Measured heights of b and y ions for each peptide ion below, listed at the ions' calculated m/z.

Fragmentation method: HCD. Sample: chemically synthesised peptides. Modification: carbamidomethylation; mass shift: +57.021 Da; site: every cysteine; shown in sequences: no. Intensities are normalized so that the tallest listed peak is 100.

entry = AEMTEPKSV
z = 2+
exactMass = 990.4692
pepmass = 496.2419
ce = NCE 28
# Peak m/z	int	Annotation
118.086	7	y1
201.087	94	b2
205.118	7	y2
332.127	8	b3
333.213	6	y3
396.202	17	y7^2
430.266	100	y4
433.175	6	b4
437.702	2	b8^2
559.309	21	y5
562.218	2	b5
660.356	57	y6
791.397	93	y7
874.398	4	b8
920.439	5	y8

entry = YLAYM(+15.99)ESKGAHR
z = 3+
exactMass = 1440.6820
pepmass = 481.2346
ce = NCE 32
# Peak m/z	int	Annotation
175.119	16	y1
277.155	18	b2
312.178	5	y2
328.185	3	y6^2
348.192	3	b3
383.215	3	y3
392.707	3	y7^2
440.236	26	y4
466.224	29	y8^2
547.756	38	y9^2
568.331	13	y5
583.275	100	y10^2
639.817	29	y11^2
655.363	24	y6
784.406	24	y7
931.441	9	y8
1094.505	2	y9

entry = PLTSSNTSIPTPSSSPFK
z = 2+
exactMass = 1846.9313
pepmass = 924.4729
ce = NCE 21
# Peak m/z	int	Annotation
147.113	2	y1
211.144	5	b2
294.181	1	y2
312.192	6	b3
391.234	7	y3
399.224	3	b4
478.266	3	y4
486.256	3	b5
565.298	2	y5
600.299	5	b6
701.346	7	b7
749.383	15	y7
788.378	6	b8
819.404	4	y16^2
850.430	3	y8
901.463	31	b9
947.483	100	y9
1060.567	10	y10
1099.563	7	b11
1147.599	11	y11
1248.647	5	y12
1362.690	4	y13
1449.722	4	y14
1457.712	1	b15
1637.802	3	y16

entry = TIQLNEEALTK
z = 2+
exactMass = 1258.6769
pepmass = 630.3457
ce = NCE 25
# Peak m/z	int	Annotation
147.113	7	y1
215.139	40	b2
248.160	11	y2
343.198	29	b3
361.245	6	y3
402.709	2	y7^2
432.282	7	y4
456.282	6	b4
523.280	47	y9^2
561.324	9	y5
579.822	2	y10^2
690.367	13	y6
804.410	45	y7
899.447	3	b8
917.494	60	y8
1045.552	100	y9

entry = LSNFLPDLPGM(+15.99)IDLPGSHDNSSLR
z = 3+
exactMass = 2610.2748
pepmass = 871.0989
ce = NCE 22
# Peak m/z	int	Annotation
175.119	1	y1
201.123	1	b2
315.166	4	b3
462.235	18	b4
535.255	2	y10^2
575.319	27	b5
576.310	9	y5
591.797	2	y11^2
649.310	1	y12^2
672.372	1	b6
691.337	1	y6
705.852	1	y13^2
787.398	1	b7
807.881	1	y15^2
828.396	1	y7
856.407	17	y16^2
900.483	2	b8
912.949	5	y17^2
970.463	2	y18^2
1018.989	100	y19^2
1069.502	3	y10
1075.515	10	b20^2
1075.531	10	y20^2
1149.065	2	y21^2
1182.586	1	y11
1206.087	1	y22^2
1249.603	1	y23^2

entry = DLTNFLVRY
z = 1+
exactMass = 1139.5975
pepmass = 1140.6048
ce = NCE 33
# Peak m/z	int	Annotation
229.118	11	b2
330.166	8	b3
338.182	8	y2
437.251	6	y3
444.209	17	b4
550.335	6	y4
591.277	55	b5
697.403	10	y5
704.361	15	b6
803.430	5	b7
811.446	7	y6
912.494	4	y7
959.531	22	b8
1025.578	100	y8

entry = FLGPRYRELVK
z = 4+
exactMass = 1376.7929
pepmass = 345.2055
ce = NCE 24
# Peak m/z	int	Annotation
147.113	7	y1
246.181	1	y2
261.160	3	b2
354.214	2	y8^3
373.221	70	y9^3
404.240	1	y6^2
410.915	100	y10^3
559.327	3	y9^2
566.817	1	b9^2

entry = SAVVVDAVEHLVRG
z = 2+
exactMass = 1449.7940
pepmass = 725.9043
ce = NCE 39
# Peak m/z	int	Annotation
159.076	41	b2
232.140	7	y2
258.145	100	b3
331.209	7	y3
357.213	21	b4
440.754	3	y8^2
444.293	7	y4
456.282	2	b5
498.267	3	y9^2
547.801	3	y10^2
581.352	32	y5
710.394	18	y6
809.463	15	y7
880.500	46	y8
995.527	58	y9
1094.595	56	y10
1193.664	29	y11
1292.732	4	y12

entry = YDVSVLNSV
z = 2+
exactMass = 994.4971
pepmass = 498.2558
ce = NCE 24
# Peak m/z	int	Annotation
118.086	36	y1
205.118	100	y2
618.346	1	y6
791.393	20	b7
878.425	10	b8

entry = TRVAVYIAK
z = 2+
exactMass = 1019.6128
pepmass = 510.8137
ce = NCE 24
# Peak m/z	int	Annotation
147.113	56	y1
218.150	81	y2
258.156	5	b2
331.234	12	y3
345.700	11	b6^2
402.242	18	b7^2
428.262	1	b4
437.761	8	b8^2
460.290	2	y8^2
494.297	9	y4
527.330	20	b5
593.366	1	y5
664.403	4	y6
690.393	70	b6
763.471	12	y7
803.477	100	b7
874.515	96	b8

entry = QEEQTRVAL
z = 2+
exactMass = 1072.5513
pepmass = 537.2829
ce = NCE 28
# Peak m/z	int	Annotation
132.102	42	y1
203.139	36	y2
258.108	32	b2
302.207	3	y3
386.683	5	b6^2
387.151	14	b3
436.217	12	b7^2
458.309	28	y4
471.736	27	b8^2
559.356	69	y5
687.415	57	y6
772.358	5	b6
816.457	100	y7
871.427	6	b7
942.464	7	b8
945.500	24	y8

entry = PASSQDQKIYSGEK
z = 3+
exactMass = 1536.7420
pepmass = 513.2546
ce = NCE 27
# Peak m/z	int	Annotation
147.113	8	y1
169.097	19	b2
256.129	4	b3
276.155	1	y2
333.177	3	y3
343.161	2	b4
348.682	1	y6^2
412.729	5	y7^2
420.209	7	y4
421.704	1	b8^2
471.220	3	b5
476.759	18	y8^2
478.246	4	b9^2
534.272	2	y9^2
559.777	1	b10^2
583.272	22	y5
586.247	27	b6
598.301	3	y10^2
631.804	1	b12^2
641.817	12	y11^2
685.333	100	y12^2
696.356	24	y6
714.305	5	b7
720.852	85	y13^2
824.451	7	y7
842.400	3	b8
952.510	2	y8
955.484	1	b9
1067.537	3	y9
1118.548	1	b10
1195.595	1	y10

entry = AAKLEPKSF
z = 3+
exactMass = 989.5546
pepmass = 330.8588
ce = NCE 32
# Peak m/z	int	Annotation
143.081	11	b2
166.086	32	y1
239.637	8	y4^2
253.118	23	y2
257.155	1	b5^2
271.176	6	b3
381.213	34	y3
384.261	18	b4
424.747	9	y7^2
478.266	100	y4
513.303	4	b5
607.309	6	y5
720.393	9	y6
848.488	1	y7